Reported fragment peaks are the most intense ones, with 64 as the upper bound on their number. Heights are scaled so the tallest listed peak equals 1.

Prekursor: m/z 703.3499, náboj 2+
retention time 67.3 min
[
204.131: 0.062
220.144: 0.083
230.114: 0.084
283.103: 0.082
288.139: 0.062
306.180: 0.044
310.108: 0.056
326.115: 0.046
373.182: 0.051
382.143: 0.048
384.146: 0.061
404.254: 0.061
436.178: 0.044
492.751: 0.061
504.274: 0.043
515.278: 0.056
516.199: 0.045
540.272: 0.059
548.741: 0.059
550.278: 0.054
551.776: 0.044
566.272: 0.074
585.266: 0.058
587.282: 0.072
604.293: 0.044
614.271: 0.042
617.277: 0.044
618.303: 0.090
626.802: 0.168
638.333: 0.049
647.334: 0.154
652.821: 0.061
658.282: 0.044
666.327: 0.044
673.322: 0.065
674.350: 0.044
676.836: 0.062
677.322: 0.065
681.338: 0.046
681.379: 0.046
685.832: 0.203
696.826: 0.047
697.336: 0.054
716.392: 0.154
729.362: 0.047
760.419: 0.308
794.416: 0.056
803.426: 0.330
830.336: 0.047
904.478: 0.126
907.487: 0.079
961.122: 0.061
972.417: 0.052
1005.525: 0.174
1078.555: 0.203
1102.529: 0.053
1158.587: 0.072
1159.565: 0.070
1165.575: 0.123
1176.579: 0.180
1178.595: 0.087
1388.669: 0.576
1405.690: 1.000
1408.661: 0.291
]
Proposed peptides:
* TQGNTTSNNEVLK, probability 99%
Modified residues: none
Precursor error: +0.5 ppm
Intensity explained: 36%
Bonds covered: 6 of 12
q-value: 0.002
Termini: one end was not made by the enzyme
Fragment assignments:
230.11: b2
384.15: b4-NH3
551.78: y10-NH3²⁺
585.27: b6-H2O
652.82: y12²⁺
716.39: y6
803.43: y7
904.48: y8
1005.53: y9
1102.53: y10-NH3
1158.59: y11-H2O
1159.57: y11-NH3
1176.58: y11
1405.69: p

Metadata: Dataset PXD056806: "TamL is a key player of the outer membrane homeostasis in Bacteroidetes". The specimen is from Flavobacterium johnsoniae. The sample: medium: CYE medium. Enzymatic digestion was performed using trypsin. Measurements were performed with timsTOF Pro as the instrument.